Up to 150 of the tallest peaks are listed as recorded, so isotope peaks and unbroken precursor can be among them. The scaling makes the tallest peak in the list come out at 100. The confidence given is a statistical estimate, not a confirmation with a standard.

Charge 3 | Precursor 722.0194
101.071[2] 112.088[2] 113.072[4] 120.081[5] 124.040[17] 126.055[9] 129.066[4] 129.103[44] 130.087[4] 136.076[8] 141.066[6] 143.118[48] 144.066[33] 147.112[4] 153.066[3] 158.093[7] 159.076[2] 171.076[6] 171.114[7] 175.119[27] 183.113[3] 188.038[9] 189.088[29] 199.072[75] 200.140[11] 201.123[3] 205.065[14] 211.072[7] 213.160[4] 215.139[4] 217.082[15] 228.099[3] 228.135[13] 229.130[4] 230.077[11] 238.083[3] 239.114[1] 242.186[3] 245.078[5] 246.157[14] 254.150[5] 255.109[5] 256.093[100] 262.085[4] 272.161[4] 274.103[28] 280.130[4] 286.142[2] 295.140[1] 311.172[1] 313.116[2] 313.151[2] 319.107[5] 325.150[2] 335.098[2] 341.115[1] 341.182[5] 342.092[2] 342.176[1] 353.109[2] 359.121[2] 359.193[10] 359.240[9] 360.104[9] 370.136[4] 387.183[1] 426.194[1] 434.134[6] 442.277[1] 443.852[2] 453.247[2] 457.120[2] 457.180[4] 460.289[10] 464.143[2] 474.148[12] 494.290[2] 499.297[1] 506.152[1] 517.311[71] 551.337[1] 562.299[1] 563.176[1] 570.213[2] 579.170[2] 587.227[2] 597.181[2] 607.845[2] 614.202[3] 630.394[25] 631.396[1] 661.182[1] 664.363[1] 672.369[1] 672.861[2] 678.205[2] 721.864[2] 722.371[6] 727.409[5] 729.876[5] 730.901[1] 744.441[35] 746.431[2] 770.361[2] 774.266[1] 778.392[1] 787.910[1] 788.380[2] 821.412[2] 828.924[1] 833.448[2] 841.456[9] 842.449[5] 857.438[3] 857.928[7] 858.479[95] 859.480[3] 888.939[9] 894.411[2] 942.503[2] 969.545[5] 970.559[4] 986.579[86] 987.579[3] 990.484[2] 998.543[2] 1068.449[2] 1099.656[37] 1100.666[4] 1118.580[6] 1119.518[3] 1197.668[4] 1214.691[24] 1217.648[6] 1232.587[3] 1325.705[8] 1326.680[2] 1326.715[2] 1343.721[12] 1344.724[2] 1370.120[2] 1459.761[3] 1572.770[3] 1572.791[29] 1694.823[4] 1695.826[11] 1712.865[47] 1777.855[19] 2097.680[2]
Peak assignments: 112.088 R-NH3 immonium | 141.066 TG-H2O internal | 143.118 GI-CO internal | 158.093 y(1)-NH3 | 159.076 TG internal | 171.114 GI internal | 175.119 y(1) | 189.088 a(2) | 199.072 b(2)-H2O | 200.140 NL-CO internal | 205.065 GM(+15.99) internal | 215.139 TI internal | 217.082 b(2) | 228.135 NL internal | 229.130 y(2)-NH3 | 230.077 ND internal | 242.186 IK internal | 245.078 DE internal | 246.157 y(2) | 254.150 TGI-H2O internal | 256.093 b(3)-H2O | 262.085 M(+15.99)N internal | 272.161 TGI internal | 274.103 b(3) | 319.107 GM(+15.99)N internal | 342.092 DED-H2O internal | 342.176 NNL internal | 359.121 NDE internal | 359.193 a(4) | 359.240 y(3) | 360.104 DED internal | 387.183 b(4) | 426.194 b(5)-H2O | 434.134 GM(+15.99)ND internal | 442.277 y(4)-H2O | 460.289 y(4) | 474.148 NDED internal | 499.297 y(5)-H2O | 517.311 y(5) | 607.845 y(11)^2 | 630.394 y(6) | 631.396 y(6)+i | 672.369 y(12)^2 | 727.409 y(7)-NH3 | 729.876 y(13)^2 | 744.441 y(7) | 778.392 y(14)-NH3^2 | 841.456 y(8)-NH3 | 858.479 y(8) | 859.480 y(8)+i | 888.939 y(16)^2 | 969.545 y(9)-NH3 | 986.579 y(9) | 987.579 y(9)+i | 1099.656 y(10) | 1100.666 y(10)+i | 1197.668 y(11)-NH3 | 1214.691 y(11) | 1325.705 y(12)-H2O | 1326.715 y(12)-H2O+i | 1343.721 y(12) | 1344.724 y(12)+i | 1572.791 y(14) | 1712.865 y(16)-CH4SO
Possible identities:
1. DTGIGM(+15.99)NDEDIKNNLGTIAR isolated at M+1 [90%]
Modifications: oxidation on M6
Explained intensity: 74%

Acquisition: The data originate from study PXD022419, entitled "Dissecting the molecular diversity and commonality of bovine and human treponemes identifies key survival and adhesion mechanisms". The sample: material: cell pellet. The peptides come from proteins digested with trypsin. For these measurements the instrument was Q Exactive.